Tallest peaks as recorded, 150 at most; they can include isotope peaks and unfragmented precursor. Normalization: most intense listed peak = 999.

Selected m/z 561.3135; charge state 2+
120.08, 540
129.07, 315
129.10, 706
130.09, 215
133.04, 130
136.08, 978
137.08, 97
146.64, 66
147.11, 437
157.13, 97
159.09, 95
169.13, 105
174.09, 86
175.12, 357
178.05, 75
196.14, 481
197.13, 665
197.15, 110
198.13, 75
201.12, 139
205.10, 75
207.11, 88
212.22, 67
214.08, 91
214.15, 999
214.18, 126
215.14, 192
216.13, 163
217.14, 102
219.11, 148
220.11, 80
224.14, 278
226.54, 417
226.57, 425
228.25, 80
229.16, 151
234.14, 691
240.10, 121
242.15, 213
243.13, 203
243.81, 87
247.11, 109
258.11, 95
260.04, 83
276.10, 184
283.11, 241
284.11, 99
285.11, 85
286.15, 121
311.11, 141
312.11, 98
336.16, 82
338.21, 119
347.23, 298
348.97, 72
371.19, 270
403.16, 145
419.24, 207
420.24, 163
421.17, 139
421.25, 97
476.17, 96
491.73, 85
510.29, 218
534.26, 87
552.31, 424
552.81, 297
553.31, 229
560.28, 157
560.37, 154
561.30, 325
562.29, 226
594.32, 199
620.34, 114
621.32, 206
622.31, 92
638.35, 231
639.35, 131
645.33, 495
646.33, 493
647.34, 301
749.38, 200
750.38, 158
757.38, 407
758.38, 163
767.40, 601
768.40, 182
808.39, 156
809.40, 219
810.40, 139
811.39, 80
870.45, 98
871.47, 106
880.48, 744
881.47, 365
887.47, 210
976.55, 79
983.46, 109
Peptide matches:
1. QILEQYLSK - very high
Formula: C51H84N12O16
From protein: Tm0771-like C-terminal domain-containing protein (CBS1_09190, A0ABX5QTN7)
Residues: 190-198
Ions assigned:
- 214.15: a2
- 136.08: immonium Y
- 880.48: y7
- 129.10: y1-H2O
- 234.14: y2
- 767.40: y6
- 147.11: y1
- 552.31: p-H2O 2+
- 757.38: b6-H2O
- 881.47: y7 isotope
- 347.23: y3
- 552.81: p-H2O 2+ isotope
- 224.14: b2-H2O
- 371.19: internal LEQ
- 638.35: y5
- 553.31: p-H2O 2+ 2nd isotope
- 510.29: y4
- 130.09: y1-NH3
- 242.15: b2
- 621.32: y5-NH3
- 243.13: internal LE
- 749.38: y6-H2O
- 594.32: b5-H2O
- 215.14: internal LE-CO
- 768.40: y6 isotope
- 758.38: b6-NH3
- 216.13: y2-H2O
- 750.38: y6-H2O isotope
- 403.16: internal EQY-H2O
- 421.17: internal EQY
- 201.12: internal LS
- 639.35: y5 isotope
- 240.10: internal EQ-H2O
- 620.34: y5-H2O
- 137.08: immonium Y isotope
- 258.11: internal EQ
- 534.26: internal LEQY

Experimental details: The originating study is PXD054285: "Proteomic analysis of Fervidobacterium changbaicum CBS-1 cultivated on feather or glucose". This sample is of Fervidobacterium changbaicum origin. The sample: strain: CBS-1; genome: CP026721. Protein cleavage by trypsin. Recorded on Orbitrap Exploris 480.